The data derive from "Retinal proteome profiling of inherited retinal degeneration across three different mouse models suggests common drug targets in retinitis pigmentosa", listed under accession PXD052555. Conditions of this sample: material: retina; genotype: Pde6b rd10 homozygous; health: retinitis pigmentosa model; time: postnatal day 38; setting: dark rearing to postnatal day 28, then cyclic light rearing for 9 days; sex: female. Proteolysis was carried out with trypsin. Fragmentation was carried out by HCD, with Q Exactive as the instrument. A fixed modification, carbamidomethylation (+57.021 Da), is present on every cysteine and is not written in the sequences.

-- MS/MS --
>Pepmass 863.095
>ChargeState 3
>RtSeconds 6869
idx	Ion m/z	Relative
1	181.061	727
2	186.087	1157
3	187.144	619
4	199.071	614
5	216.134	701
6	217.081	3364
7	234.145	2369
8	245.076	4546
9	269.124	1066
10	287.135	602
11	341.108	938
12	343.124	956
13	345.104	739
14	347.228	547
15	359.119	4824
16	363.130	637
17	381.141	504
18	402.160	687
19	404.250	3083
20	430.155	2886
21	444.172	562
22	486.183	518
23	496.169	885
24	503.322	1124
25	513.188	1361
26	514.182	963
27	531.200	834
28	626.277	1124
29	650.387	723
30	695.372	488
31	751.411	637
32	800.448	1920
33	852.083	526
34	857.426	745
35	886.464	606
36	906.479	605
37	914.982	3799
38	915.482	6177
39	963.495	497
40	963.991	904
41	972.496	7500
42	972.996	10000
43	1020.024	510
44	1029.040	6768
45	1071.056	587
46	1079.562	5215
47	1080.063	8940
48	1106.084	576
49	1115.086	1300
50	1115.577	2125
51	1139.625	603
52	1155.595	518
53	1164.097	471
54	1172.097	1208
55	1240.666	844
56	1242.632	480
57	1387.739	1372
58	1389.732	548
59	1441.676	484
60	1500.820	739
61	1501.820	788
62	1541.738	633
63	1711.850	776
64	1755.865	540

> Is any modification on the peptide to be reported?
No modification to report.

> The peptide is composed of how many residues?
Length: 24 residues.

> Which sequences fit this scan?
DENATLDGGDVLFTGREFFVGLSK (0.99)

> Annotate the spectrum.
234.145,y2
347.228,y3
404.250,y4
503.322,y5
650.387,y6
1139.625,y10
1240.666,y11
1387.739,y12
1500.820,y13
800.448,y14^2
886.464,y16^2
914.982,y17^2
972.496,y18^2
1029.040,y19^2
1079.562,y20^2
1115.086,y21^2
1172.097,y22^2
245.076,b2
359.119,b3
430.155,b4
531.200,b5
216.134,y2-18
963.495,y18-18^2
963.991,y18-17^2
1020.024,y19-18^2
1071.056,y20-17^2
1106.084,y21-18^2
341.108,b3-18
514.182,b5-17
626.277,b6-18
217.081,a2
402.160,a4
857.426,parent-17^3
186.087,int(NA)
269.124,int(NAT-18)
287.135,int(NAT)
345.104,int(DGGD)
915.482,y17^2 13C
972.996,y18^2 13C
1080.063,y20^2 13C
1501.820,y13 13C

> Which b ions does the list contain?
b2, b3, b4 and b5.

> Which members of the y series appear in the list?
y2, y3, y4, y5, y6, y10, y11, y12, y13, y14, y16, y17, y18, y19, y20, y21 and y22.